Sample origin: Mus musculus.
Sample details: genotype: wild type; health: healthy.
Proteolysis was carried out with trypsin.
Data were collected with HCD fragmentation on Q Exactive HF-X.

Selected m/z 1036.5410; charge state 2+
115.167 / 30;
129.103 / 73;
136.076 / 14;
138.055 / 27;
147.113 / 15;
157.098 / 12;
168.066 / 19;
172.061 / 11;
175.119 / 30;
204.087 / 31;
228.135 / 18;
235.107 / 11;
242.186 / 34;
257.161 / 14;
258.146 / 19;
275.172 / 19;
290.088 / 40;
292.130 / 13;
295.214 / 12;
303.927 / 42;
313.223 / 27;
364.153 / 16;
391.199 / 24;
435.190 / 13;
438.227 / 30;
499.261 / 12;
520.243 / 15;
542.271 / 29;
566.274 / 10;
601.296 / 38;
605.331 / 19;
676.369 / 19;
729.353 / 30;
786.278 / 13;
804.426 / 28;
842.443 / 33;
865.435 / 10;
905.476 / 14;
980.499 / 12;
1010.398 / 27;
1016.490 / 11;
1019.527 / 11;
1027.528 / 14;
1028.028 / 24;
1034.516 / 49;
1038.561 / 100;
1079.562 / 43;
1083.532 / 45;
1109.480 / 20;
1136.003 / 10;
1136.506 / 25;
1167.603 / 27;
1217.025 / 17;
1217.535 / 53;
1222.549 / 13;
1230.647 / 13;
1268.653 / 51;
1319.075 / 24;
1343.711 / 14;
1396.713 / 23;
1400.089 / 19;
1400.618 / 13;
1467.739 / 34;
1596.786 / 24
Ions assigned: y1-H2O (129.103) | Y immonium (136.076) | y1 (147.113) | internal-AY (235.107) | b2 (242.186) | y2-H2O (257.161) | y2-NH3 (258.146) | y2 (275.172) | internal-QY (292.130) | b3-H2O (295.214) | b3 (313.223) | internal-AYE (364.153) | internal-AYEA (435.190) | y3 (438.227) | y4 (601.296) | b5 (605.331) | b6 (676.369) | y5 (729.353) | b7 (804.426) | y6 (842.443) | b8 (905.476) | b9-H2O (1016.490) | prec-H2O 2+ (1027.528) | prec-NH3 2+ (1028.028) | b9 (1034.516) | y8 (1038.561) | y9 (1167.603) | b11 (1230.647) | y10 (1268.653) | b12 (1343.711) | y11 (1396.713) | y12 (1467.739) | y13 (1596.786)
Plausible peptides:
* LKAYEAQTEPVLQYYQK, 99%
Mods: none
Formula: C96H146N22O29
Intensity explained: 55%
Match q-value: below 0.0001
Organism: Mus musculus
Measured neutral mass: 2071.067 Da
Order not fixed by the main ion series: L1-K2, P10-V11